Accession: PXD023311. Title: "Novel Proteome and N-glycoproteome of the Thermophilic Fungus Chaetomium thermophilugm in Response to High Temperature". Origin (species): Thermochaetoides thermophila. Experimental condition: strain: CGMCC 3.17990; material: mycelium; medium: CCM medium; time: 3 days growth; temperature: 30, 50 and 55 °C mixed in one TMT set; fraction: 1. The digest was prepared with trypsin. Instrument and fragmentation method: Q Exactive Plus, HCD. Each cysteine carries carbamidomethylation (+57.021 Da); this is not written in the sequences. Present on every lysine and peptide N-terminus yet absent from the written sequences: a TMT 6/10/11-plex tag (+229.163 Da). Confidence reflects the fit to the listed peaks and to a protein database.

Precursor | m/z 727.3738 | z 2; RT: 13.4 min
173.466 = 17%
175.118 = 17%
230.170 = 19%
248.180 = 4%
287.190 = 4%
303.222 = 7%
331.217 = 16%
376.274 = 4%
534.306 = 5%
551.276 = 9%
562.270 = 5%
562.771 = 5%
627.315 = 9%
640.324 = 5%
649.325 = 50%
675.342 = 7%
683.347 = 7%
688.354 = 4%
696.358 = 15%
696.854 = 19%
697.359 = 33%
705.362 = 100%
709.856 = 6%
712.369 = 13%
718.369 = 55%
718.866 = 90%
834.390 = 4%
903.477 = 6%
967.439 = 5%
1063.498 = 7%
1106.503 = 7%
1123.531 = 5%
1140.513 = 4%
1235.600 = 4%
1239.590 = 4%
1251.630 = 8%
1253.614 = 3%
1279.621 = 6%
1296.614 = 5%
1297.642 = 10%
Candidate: no confident match
Neutral mass: 1452.733 Da